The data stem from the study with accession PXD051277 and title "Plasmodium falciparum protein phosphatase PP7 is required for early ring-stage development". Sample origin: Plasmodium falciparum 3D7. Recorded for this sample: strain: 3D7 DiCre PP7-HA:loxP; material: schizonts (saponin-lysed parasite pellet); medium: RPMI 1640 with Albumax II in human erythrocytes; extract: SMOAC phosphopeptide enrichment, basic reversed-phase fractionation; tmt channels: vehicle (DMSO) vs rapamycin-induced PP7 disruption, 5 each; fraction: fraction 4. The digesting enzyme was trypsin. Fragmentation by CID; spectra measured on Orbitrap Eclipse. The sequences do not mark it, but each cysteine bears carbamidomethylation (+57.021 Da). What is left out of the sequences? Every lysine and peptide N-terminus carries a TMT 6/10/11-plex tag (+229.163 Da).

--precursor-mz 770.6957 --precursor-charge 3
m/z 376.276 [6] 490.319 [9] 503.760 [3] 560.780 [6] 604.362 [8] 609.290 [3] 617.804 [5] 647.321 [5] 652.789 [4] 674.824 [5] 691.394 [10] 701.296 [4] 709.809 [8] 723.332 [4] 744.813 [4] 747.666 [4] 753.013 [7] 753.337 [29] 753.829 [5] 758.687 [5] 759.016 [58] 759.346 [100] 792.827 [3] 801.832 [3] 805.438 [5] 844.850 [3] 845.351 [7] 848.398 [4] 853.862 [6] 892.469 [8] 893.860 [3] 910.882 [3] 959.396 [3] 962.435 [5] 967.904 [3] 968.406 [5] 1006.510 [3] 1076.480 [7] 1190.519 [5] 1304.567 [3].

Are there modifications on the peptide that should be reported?
No reportable modification.

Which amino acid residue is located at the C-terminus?
K, that is, lysine.

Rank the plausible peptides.
TNSDSNNNNNNSNSNNK [firm]

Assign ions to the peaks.
376.276 is y1 | 490.319 is y2 | 503.760 is y7 2+ | 560.780 is y8 2+ | 604.362 is y3 | 609.290 is y9-NH3 2+ | 617.804 is y9 2+ | 647.321 is b4 | 674.824 is y10 2+ | 691.394 is y4 | 723.332 is y11-NH3 2+ | 805.438 is y5 | 848.398 is b6 | 892.469 is y6 | 962.435 is b7 | 1006.510 is y7 | 1076.480 is b8 | 1190.519 is b9 | 1304.567 is b10